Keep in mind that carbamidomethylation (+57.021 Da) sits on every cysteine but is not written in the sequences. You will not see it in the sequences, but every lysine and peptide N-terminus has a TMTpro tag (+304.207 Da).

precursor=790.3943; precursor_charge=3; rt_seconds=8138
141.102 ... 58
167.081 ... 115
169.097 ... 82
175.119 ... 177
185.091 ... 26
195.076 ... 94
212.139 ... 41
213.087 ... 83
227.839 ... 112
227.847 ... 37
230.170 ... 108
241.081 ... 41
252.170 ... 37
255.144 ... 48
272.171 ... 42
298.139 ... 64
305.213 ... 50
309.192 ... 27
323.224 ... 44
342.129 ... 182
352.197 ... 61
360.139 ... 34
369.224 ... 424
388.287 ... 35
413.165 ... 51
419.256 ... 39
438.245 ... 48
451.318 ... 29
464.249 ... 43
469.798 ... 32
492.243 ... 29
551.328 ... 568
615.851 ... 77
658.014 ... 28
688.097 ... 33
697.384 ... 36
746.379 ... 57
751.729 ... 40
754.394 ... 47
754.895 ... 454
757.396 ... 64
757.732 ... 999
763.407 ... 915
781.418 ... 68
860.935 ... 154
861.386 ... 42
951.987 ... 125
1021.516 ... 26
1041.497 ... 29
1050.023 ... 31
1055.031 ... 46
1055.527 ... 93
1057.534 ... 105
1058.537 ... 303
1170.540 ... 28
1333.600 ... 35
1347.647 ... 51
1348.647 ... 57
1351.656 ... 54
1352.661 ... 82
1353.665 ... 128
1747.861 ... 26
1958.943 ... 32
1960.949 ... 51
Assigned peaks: y1 +R 175.119, y2 +P 272.171, y3 +P 369.224, y7 861.386, b1 +N 419.256, b3²⁺ +SK 469.798, b4²⁺ +Y 551.328, b5²⁺ +E 615.851, b6²⁺ +Y 697.384, b7²⁺ +D 754.895, b9²⁺ +PD 860.935, y2-NH3 255.144, y3-NH3 352.197, y4-H3PO4 438.245, y7-H3PO4 763.407, y9-H3PO4 1041.497, y10-H3PO4 1170.540, y11-H3PO4 1333.600, b7-NH3²⁺ 746.379, b11-H3PO4²⁺ 951.987, p-H3PO4³⁺ 757.732, DP-CO internal 185.091, DP internal 213.087, tag ion 305.213
Candidate peptides:
1. NSKYEYDPDIS[Phospho]PPR [very high]
PTMs: phosphorylation on S11; Share of listed intensity explained: 63%; Protein match: BUD13 homolog (BUD13, Q9BRD0); Organism: Homo sapiens; Neutral mass: 2368.161 Da; Residues whose order the peaks leave open: S2-K3, P8-D9, I10-S11

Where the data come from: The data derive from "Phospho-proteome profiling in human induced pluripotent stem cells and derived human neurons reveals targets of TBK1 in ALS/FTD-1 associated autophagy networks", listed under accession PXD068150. The sample material stems from Homo sapiens. Conditions of this sample: method: TMTpro 18-plex, Orbitrap HCD MS2. The protease here was trypsin. Fragment ions were generated by HCD.